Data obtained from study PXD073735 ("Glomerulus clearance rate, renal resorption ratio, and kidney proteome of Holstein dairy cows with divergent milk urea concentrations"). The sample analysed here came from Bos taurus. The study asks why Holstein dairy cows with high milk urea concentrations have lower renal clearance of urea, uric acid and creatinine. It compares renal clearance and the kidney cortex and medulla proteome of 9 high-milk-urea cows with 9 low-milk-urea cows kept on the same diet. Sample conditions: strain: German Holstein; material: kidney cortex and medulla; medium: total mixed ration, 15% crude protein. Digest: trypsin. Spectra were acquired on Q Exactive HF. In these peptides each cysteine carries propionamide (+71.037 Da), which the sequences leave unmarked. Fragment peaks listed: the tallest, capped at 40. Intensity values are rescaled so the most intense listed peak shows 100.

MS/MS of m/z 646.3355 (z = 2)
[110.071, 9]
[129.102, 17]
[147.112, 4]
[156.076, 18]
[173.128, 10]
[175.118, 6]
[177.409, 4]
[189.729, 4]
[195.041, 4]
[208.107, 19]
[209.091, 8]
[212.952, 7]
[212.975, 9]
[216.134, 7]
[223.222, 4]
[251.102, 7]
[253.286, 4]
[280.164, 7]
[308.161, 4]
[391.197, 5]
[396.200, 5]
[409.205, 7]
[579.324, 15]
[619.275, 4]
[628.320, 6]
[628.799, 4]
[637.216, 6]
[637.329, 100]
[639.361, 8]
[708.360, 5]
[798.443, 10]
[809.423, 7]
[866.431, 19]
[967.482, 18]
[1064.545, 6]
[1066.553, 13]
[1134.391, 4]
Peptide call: QPVTGTEGALYR (high, 99%)
Mods: none
Molecular formula: C56H90N16O19
Share of listed intensity explained: 57%
Bond coverage: 7 of 11
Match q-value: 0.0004
Protein match: LIM and cysteine-rich domains protein 1 (LMCD1, Q17QE2)
Protein's organism: Bos taurus
Labelled peaks: 175.118 -> y1+, 208.107 -> b2-H2O+, 209.091 -> b2-NH3+, 308.161 -> b3-NH3+, 396.200 -> y7-H2O++, 409.205 -> b4-NH3+, 579.324 -> y5+, 637.329 -> p-H2O++, 708.360 -> y6+, 809.423 -> y7+, 866.431 -> y8+, 967.482 -> y9+, 1066.553 -> y10+